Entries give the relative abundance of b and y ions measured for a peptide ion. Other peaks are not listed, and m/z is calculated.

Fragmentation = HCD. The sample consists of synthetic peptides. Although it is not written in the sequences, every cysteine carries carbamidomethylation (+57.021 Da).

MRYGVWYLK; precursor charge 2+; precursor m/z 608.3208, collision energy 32
147.113:77 = y(1)
260.197:49 = y(2)
288.149:7 = b(2)
304.155:1 = b(5)(2+)
397.194:15 = b(6)(2+)
423.260:16 = y(3)
451.212:1 = b(3)
478.726:10 = b(7)(2+)
508.234:2 = b(4)
535.268:2 = b(8)(2+)
542.801:1 = y(8)(2+)
607.302:34 = b(5)
609.340:6 = y(4)
708.408:1 = y(5)
793.381:91 = b(6)
956.445:100 = b(7)
1069.529:37 = b(8)

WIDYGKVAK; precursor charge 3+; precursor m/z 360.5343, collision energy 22
147.113:15 = y(1)
218.150:11 = y(2)
223.160:2 = y(4)(2+)
251.671:4 = y(5)(2+)
300.171:4 = b(2)
317.218:15 = y(3)
333.203:76 = y(6)(2+)
390.716:51 = y(7)(2+)
415.198:2 = b(3)
445.313:3 = y(4)
447.258:100 = y(8)(2+)
467.245:3 = b(8)(2+)
502.335:23 = y(5)
665.398:22 = y(6)
780.425:22 = y(7)

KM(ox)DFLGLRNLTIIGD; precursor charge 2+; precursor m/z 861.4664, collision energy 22
191.066:2 = y(2)
276.138:2 = b(2)
304.150:5 = y(3)
391.165:7 = b(3)
417.234:4 = y(4)
518.282:3 = y(5)
651.317:3 = b(5)
653.353:10 = b(11)(2+)
709.895:67 = b(12)(2+)
766.437:100 = b(13)(2+)
794.948:23 = b(14)(2+)
797.419:3 = y(14)(2+)
821.423:5 = b(7)
901.510:3 = y(8)
1071.616:5 = y(10)
1204.651:3 = b(10)
1331.768:5 = y(12)
1418.782:2 = b(12)

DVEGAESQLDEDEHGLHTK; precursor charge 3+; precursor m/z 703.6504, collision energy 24
147.113:1 = y(1)
215.103:53 = b(2)
248.160:2 = y(2)
344.145:13 = b(3)
385.219:2 = y(3)
401.167:6 = b(4)
411.217:1 = y(7)(2+)
468.730:1 = y(8)(2+)
472.204:7 = b(5)
533.252:2 = y(9)(2+)
555.325:3 = y(5)
590.765:9 = y(10)(2+)
601.246:3 = b(6)
647.307:12 = y(11)(2+)
692.384:2 = y(6)
711.336:7 = y(12)(2+)
754.852:36 = y(13)(2+)
819.374:34 = y(14)(2+)
821.426:2 = y(7)
854.892:19 = y(15)(2+)
883.403:95 = y(16)(2+)
936.453:2 = y(8)
947.924:100 = y(17)(2+)
1065.496:3 = y(9)
1180.523:4 = y(10)
1293.607:3 = y(11)

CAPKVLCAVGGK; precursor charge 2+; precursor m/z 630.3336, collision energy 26
147.113:6 = y(1)
204.134:6 = y(2)
232.075:22 = b(2)
261.156:18 = y(3)
329.128:6 = b(3)
431.261:2 = y(5)
450.725:2 = b(8)(2+)
514.800:100 = y(10)(2+)
550.318:5 = y(11)(2+)
556.291:3 = b(5)
557.281:2 = b(11)(2+)
591.292:6 = y(6)
669.375:2 = b(6)
704.376:13 = y(7)
803.444:17 = y(8)
829.406:2 = b(7)
900.443:7 = b(8)
931.539:3 = y(9)
999.511:9 = b(9)
1028.592:52 = y(10)
1056.533:2 = b(10)

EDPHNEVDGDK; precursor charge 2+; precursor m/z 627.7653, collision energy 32
147.113:12 = y(1)
245.077:3 = b(2)
262.140:1 = y(2)
319.161:12 = y(3)
434.188:2 = y(4)
457.204:25 = y(8)(2+)
505.731:100 = y(9)(2+)
533.257:3 = y(5)
563.244:3 = y(10)(2+)
662.299:3 = y(6)
722.274:2 = b(6)
776.342:28 = y(7)
913.401:8 = y(8)
1010.454:7 = y(9)

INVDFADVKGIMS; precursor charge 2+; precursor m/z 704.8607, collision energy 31
106.050:3 = y(1)
228.134:100 = b(2)
237.090:18 = y(2)
327.203:13 = b(3)
350.174:1 = y(3)
375.197:1 = y(7)(2+)
407.196:1 = y(4)
442.230:10 = b(4)
535.291:22 = y(5)
586.819:1 = b(11)(2+)
589.298:3 = b(5)
634.359:12 = y(6)
648.319:4 = y(12)(2+)
660.335:2 = b(6)
749.386:11 = y(7)
775.362:3 = b(7)
820.423:18 = y(8)
874.430:3 = b(8)
967.492:13 = y(9)
1002.525:1 = b(9)
1059.547:8 = b(10)
1082.519:21 = y(10)
1172.631:7 = b(11)
1181.587:12 = y(11)
1295.630:4 = y(12)

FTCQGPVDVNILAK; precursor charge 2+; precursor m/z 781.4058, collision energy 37
147.113:60 = y(1)
218.150:100 = y(2)
249.123:62 = b(2)
331.234:94 = y(3)
409.154:21 = b(3)
444.318:44 = y(4)
484.792:14 = y(9)(2+)
558.361:69 = y(5)
594.234:9 = b(5)
657.429:58 = y(6)
772.456:60 = y(7)
790.355:2 = b(7)
871.525:14 = y(8)
968.578:60 = y(9)
1004.451:3 = b(9)
1025.599:86 = y(10)
1153.658:5 = y(11)
1313.688:5 = y(12)

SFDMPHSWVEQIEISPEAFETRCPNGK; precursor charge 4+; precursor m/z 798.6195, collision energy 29
147.113:31 = y(1)
204.134:9 = y(2)
208.119:10 = y(4)(2+)
235.108:29 = b(2)
350.135:33 = b(3)
415.230:11 = y(4)
590.282:11 = y(10)(2+)
608.758:9 = b(10)(2+)
654.804:9 = y(11)(2+)
672.788:18 = b(11)(2+)
702.337:9 = y(18)(3+)
703.330:100 = y(12)(2+)
729.330:20 = b(12)(2+)
735.360:12 = y(19)(3+)
746.846:67 = y(13)(2+)
803.388:42 = y(14)(2+)
832.409:24 = y(7)
867.909:75 = y(15)(2+)
924.451:32 = y(16)(2+)
961.452:30 = y(8)
1035.479:13 = y(26)(3+)
1087.467:20 = b(9)
1108.520:26 = y(9)
1179.557:19 = y(10)
1216.509:21 = b(10)
1344.568:26 = b(11)
1405.653:12 = y(12)

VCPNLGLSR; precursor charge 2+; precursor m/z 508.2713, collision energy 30
175.119:1 = y(1)
260.106:22 = b(2)
262.151:1 = y(2)
375.235:1 = y(3)
378.722:18 = y(7)(2+)
432.257:7 = y(4)
458.737:9 = y(8)(2+)
545.341:4 = y(5)
659.383:7 = y(6)
756.436:100 = y(7)
916.467:1 = y(8)

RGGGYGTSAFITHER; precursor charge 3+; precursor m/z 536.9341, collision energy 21
175.119:9 = y(1)
221.114:5 = y(3)(2+)
271.638:19 = y(4)(2+)
304.162:13 = y(2)
325.156:4 = b(7)(2+)
328.173:22 = b(4)
328.180:22 = y(5)(2+)
368.672:5 = b(8)(2+)
401.714:44 = y(6)(2+)
404.191:20 = b(9)(2+)
437.233:16 = y(7)(2+)
441.220:31 = y(3)
477.725:35 = b(10)(2+)
480.749:19 = y(8)(2+)
491.236:4 = b(5)
531.272:100 = y(9)(2+)
534.267:18 = b(11)(2+)
542.268:99 = y(4)
548.258:11 = b(6)
559.783:3 = y(10)(2+)
584.791:14 = b(12)(2+)
649.305:14 = b(7)
653.320:10 = b(13)(2+)
655.352:61 = y(5)
717.842:17 = b(14)(2+)
726.847:5 = y(14)(2+)
736.337:15 = b(8)
802.421:38 = y(6)
807.374:51 = b(9)
873.458:8 = y(7)
954.443:29 = b(10)
960.490:6 = y(8)
1067.527:5 = b(11)
1168.575:2 = b(12)

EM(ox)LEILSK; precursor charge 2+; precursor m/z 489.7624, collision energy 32
147.113:27 = y(1)
234.145:83 = y(2)
277.085:13 = b(2)
347.229:58 = y(3)
351.723:2 = y(6)(2+)
390.169:6 = b(3)
425.241:4 = y(7)(2+)
460.313:50 = y(4)
519.212:4 = b(4)
589.356:53 = y(5)
632.296:1 = b(5)
702.440:100 = y(6)
849.475:2 = y(7)

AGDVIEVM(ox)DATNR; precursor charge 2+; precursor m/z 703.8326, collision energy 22
129.066:1 = b(2)
175.119:6 = y(1)
244.093:27 = b(3)
289.162:11 = y(2)
343.161:73 = b(4)
390.210:19 = y(3)
411.692:1 = y(7)(2+)
456.245:52 = b(5)
461.247:11 = y(4)
476.214:1 = y(8)(2+)
532.756:16 = y(9)(2+)
576.274:23 = y(5)
582.290:10 = y(10)(2+)
585.288:32 = b(6)
639.803:4 = y(11)(2+)
668.314:2 = y(12)(2+)
684.356:24 = b(7)
723.309:54 = y(6)
822.377:50 = y(7)
831.392:8 = b(8)
946.419:4 = b(9)
951.420:100 = y(8)
1017.456:6 = b(10)
1064.504:54 = y(9)
1118.503:2 = b(11)
1163.573:2 = y(10)
1232.546:1 = b(12)
1278.599:1 = y(11)

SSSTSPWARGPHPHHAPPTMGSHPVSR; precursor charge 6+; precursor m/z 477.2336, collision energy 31
175.071:26 = b(2)
175.119:20 = y(1)
229.640:25 = y(4)(2+)
262.151:9 = y(2)
298.169:8 = y(5)(2+)
341.685:4 = y(6)(2+)
356.847:3 = y(10)(3+)
361.219:7 = y(3)
370.196:22 = y(7)(2+)
389.198:34 = y(11)(3+)
435.716:24 = y(8)(2+)
458.272:100 = y(4)
458.563:8 = y(13)(3+)
486.240:17 = y(9)(2+)
534.766:31 = y(10)(2+)
536.600:15 = y(15)(3+)
565.270:17 = b(16)(3+)
583.293:54 = y(11)(2+)
618.811:5 = y(12)(2+)
687.341:6 = y(13)(2+)
739.385:20 = y(7)
870.425:9 = y(8)
971.473:6 = y(9)